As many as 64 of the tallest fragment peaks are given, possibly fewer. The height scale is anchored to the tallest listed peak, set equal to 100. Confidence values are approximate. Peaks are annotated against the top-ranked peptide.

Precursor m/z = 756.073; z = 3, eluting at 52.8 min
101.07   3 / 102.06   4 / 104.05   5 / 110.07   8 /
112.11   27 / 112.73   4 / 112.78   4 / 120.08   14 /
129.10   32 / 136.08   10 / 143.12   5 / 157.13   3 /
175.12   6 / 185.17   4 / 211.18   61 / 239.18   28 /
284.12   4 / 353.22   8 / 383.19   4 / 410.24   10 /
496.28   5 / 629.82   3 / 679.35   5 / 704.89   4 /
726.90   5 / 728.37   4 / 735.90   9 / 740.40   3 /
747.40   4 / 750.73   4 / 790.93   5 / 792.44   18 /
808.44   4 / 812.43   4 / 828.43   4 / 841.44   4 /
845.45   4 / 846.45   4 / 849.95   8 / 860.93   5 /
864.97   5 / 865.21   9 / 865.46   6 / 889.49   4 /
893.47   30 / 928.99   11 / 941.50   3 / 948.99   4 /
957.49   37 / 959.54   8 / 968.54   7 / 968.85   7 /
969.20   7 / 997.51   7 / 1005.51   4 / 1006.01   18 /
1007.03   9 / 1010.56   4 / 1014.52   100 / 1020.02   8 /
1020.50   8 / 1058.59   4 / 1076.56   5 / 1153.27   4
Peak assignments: [(102.06, "imm E"), (110.07, "imm H"), (120.08, "imm F"), (175.12, "y1"), (211.18, "a2"), (239.18, "b2"), (353.22, "b3"), (410.24, "b4"), (629.82, "y11++"), (679.35, "y12++"), (726.90, "y13-H2O++"), (735.90, "y13++"), (792.44, "y14++"), (841.44, "y15-NH3++"), (849.95, "y15++"), (893.47, "y16++"), (928.99, "y17++"), (948.99, "y18-NH3++"), (957.49, "y18++"), (1005.51, "y19-H2O++"), (1006.01, "y19-NH3++"), (1014.52, "y19++")]
Candidate: (+26.02)-VLNGASDLLVEAFGEIGRHSR (medium, 80%)
Neutral mass: 2265.197 Da

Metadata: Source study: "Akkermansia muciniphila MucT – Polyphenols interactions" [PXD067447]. The sample comes from Akkermansia muciniphila ATCC BAA-835. The study examines how the gut bacterium Akkermansia muciniphila MucT adapts at the proteome level to dietary proanthocyanidins, with attention to iron acquisition and xenosiderophore uptake. Cultures were grown in basal medium with cranberry PACs, grape skin PACs, urolithin A or a vehicle control, in triplicate, and harvested after 12 and 21 hours. The sample: strain: MucT (ATCC BAA-835); material: cells; medium: basal medium; treatment: vehicle control; time: 21 h. Digestion of the proteins employed trypsin. Measured on Orbitrap Exploris 480 (HCD).